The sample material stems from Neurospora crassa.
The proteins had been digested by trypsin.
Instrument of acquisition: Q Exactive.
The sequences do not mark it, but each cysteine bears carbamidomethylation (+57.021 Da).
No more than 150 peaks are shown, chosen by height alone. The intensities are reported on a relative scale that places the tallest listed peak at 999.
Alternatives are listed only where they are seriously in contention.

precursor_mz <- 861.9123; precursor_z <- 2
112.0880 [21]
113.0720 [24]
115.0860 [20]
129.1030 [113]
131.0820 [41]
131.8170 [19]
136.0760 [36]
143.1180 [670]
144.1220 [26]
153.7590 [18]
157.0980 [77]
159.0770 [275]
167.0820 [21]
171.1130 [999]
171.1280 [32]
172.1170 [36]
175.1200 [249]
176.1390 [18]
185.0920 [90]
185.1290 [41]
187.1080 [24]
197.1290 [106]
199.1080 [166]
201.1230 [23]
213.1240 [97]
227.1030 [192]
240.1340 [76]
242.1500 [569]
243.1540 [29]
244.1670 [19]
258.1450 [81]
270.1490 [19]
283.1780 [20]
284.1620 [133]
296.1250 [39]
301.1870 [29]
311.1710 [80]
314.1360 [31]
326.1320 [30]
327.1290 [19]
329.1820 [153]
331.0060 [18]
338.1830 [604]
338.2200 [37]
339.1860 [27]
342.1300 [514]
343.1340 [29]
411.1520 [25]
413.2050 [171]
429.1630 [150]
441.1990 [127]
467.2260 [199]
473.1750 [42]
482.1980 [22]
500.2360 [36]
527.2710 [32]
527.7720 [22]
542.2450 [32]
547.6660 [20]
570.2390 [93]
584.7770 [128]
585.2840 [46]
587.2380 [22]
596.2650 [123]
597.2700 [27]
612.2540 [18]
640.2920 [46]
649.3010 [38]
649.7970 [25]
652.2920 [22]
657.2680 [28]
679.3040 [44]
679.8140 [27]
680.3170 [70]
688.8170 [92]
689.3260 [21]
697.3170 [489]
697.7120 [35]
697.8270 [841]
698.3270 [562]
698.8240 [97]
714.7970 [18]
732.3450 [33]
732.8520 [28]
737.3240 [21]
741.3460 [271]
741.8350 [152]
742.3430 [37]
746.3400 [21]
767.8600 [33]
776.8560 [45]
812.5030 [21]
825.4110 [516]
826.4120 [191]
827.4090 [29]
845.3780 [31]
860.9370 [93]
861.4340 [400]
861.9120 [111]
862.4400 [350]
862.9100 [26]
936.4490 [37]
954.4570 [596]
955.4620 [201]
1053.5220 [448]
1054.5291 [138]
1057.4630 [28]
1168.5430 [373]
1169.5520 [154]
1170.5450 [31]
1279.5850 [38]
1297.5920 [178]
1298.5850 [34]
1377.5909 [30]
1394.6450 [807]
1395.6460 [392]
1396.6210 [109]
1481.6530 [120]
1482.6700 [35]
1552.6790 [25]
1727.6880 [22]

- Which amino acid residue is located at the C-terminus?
  Residue: arginine (R).

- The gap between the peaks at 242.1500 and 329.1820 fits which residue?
  The interval measures 87.0320 and matches serine (S), residue mass 87.0320.

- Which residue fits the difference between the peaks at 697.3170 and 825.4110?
  The residue matching the gap of 128.0940 is lysine (K), residue mass 128.0950.

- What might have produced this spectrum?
  1. GLASPEDVEKTEEYR - 99%

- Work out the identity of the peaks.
  * 171.1130 = b2
* 697.8270 = y11^2
* 1394.6450 = y11
* 143.1180 = a2
* 338.1830 = y2
* 954.4570 = y7
* 242.1500 = b3
* 698.3270 = y11^2 iso1
* 825.4110 = y6
* 342.1300 = int(PED)
* 697.3170 = y5
* 1053.5220 = y8
* 1395.6460 = y11 iso1
* 1168.5430 = y9
* 159.0770 = int(AS)
* 741.3460 = y12^2
* 175.1200 = y1
* 955.4620 = y7 iso1
* 467.2260 = y3
* 227.1030 = int(PE)
* 826.4120 = y6 iso1
* 1297.5920 = y10
* 199.1080 = int(PE-28)
* 1169.5520 = y9 iso1
* 329.1820 = b4
* 429.1630 = int(SPED)
* 1054.5291 = y8 iso1
* 584.7770 = y9^2
* 441.1990 = int(PEDV)
* 596.2650 = y4
* 861.9120 = p^2
* 698.8240 = y11^2 iso2
* 570.2390 = int(PEDVE)
* 688.8170 = y11-18^2
* 185.0920 = int(SP)
* 258.1450 = int(EK)
* 311.1710 = b4-18
* 157.0980 = int(SP-28)
* 240.1340 = int(EK-18)
* 640.2920 = y10-18^2
* 585.2840 = y9^2 iso1
* 776.8560 = y13^2
* 679.3040 = y5-18
* 131.0820 = int(AS-28)
* 185.1290 = int(LA)
* 296.1250 = int(SPE-18)
* 649.3010 = y10^2
* 1279.5850 = y10-18
* 936.4490 = y7-18
* 136.0760 = imm(Y)
* 172.1170 = b2 iso1
* 1298.5850 = y10 iso1
* 732.3450 = y12-18^2
* 767.8600 = y13-18^2
* 527.2710 = y8^2
* 314.1360 = int(SPE)
* 1170.5450 = y9 iso2
* 243.1540 = b3 iso1
* 301.1870 = a4
* 343.1340 = int(PED) iso1
* 827.4090 = y6 iso2
* 732.8520 = y12-18^2 iso1
* 339.1860 = y2 iso1
* 597.2700 = y4 iso1
* 144.1220 = a2 iso1
* 649.7970 = y10^2 iso1
* 527.7720 = y8^2 iso1
* 652.2920 = b7-18
* 112.0880 = imm(R-17)
* 167.0820 = int(SP-18)

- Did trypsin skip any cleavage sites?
  Missed after K10; count 1.

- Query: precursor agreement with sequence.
  That is an error of -0.4 ppm, since the calculated m/z is 861.9127.

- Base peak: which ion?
  Assignment for m/z 171.1130: b2, i.e. the first 2 residues (GL), charge 1+.

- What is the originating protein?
  Orotate phosphoribosyltransferase (ura-5, Q7RVF7), residues 212 to 226.